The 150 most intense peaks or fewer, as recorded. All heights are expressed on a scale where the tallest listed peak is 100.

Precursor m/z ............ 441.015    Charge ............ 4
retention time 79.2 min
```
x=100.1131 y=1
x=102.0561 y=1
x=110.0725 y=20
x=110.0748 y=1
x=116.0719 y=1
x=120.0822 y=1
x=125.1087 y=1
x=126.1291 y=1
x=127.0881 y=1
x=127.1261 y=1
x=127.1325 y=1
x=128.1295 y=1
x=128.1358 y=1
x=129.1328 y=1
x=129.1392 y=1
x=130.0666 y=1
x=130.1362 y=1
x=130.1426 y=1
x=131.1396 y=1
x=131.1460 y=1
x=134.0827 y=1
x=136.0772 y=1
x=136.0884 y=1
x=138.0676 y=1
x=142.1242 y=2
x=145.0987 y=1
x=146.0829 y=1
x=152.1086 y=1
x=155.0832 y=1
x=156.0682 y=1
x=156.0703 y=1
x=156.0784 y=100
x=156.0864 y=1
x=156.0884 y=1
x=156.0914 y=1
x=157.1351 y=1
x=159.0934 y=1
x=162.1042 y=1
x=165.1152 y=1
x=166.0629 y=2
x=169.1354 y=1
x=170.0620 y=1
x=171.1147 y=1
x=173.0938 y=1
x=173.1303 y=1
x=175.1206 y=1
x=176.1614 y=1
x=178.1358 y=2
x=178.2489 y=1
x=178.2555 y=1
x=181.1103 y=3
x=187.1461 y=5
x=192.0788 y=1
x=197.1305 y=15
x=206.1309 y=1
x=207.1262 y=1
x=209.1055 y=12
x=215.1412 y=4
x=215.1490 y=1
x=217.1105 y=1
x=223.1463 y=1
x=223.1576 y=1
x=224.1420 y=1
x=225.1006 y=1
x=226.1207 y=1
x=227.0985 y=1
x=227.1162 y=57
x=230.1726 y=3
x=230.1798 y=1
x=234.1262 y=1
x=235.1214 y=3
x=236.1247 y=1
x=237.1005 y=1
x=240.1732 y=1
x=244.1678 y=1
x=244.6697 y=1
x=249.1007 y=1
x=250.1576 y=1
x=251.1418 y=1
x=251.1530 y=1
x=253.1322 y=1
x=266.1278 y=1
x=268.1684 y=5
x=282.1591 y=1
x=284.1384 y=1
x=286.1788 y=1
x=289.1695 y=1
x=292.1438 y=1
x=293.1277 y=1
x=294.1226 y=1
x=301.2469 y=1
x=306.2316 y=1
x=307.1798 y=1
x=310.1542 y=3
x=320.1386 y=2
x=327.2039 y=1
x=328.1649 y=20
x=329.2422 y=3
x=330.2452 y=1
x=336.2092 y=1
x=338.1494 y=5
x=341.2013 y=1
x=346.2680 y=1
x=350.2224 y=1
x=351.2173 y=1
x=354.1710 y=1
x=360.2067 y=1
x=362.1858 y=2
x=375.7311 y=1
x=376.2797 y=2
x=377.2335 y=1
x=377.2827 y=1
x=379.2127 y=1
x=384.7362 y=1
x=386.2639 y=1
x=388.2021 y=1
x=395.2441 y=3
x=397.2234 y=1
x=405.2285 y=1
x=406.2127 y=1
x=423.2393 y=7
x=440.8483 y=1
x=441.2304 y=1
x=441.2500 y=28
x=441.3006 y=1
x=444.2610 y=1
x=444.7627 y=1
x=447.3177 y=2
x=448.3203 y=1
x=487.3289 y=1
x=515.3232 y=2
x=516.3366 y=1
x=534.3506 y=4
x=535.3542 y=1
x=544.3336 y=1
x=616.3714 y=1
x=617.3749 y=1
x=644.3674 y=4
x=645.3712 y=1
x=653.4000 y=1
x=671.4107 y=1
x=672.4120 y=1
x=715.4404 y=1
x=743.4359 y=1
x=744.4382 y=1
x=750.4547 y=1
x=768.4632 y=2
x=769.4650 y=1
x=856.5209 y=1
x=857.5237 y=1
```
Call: [TMT6plex]-VWEVLHPHSAK[TMT6plex] (prob. 0.90)
Elemental formula: C77[13C]8H131N19[15N]2O19 | Matched intensity: 17% | Backbone bonds with an ion: 10 of 10 | Source protein: Hydantoinase/oxoprolinase (Dhaf_2734, B8FWE8) | Location: 407-417 | Neutral mass: 1760.031 Da | Order not shown by the fragments: none
Peak labels:
immonium E: 102.0561
immonium H: 110.0725
reporter ion: 126.1291
reporter ion: 127.1261
reporter ion: 127.1325
reporter ion: 128.1295
reporter ion: 128.1358
reporter ion: 129.1328
reporter ion: 129.1392
reporter ion: 130.1362
reporter ion: 130.1426
reporter ion: 131.1396
reporter ion: 131.1460
immonium W: 159.0934
cleaved tag: 230.1726
a_1: 301.2469
y_4-H2O 2+: 327.2039
b_1: 329.2422
b_1 isotope: 330.2452
y_4 2+: 336.2092
y_5-H2O 2+: 375.7311
y_1: 376.2797
y_1 isotope: 377.2827
y_5 2+: 384.7362
y_6-H2O 2+: 444.2610
y_6-H2O 2+ isotope: 444.7627
y_2: 447.3177
y_2 isotope: 448.3203
a_2: 487.3289
b_2: 515.3232
y_3-H2O: 516.3366
y_3: 534.3506
y_3 isotope: 535.3542
a_3: 616.3714
a_3 isotope: 617.3749
b_3: 644.3674
b_3 isotope: 645.3712
y_4-H2O: 653.4000
y_4: 671.4107
y_4 isotope: 672.4120
a_4: 715.4404
b_4: 743.4359
b_4 isotope: 744.4382
y_5-H2O: 750.4547
y_5: 768.4632
y_5 isotope: 769.4650
b_5: 856.5209
b_5 isotope: 857.5237

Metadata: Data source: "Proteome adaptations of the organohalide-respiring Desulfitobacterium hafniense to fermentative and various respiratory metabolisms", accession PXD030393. Organism: Desulfitobacterium hafniense DCB-2. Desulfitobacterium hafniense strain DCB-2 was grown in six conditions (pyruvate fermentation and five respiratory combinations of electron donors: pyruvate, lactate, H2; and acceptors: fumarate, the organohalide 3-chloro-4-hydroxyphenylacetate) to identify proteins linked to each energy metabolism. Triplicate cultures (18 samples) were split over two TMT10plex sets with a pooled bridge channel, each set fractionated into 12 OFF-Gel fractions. Experimental condition: strain: DCB-2; material: cells; extract: OFF-Gel peptide fraction; fraction: 10. Proteins were subjected to digestion with trypsin. Spectra from Orbitrap Fusion Lumos, fragmentation method HCD.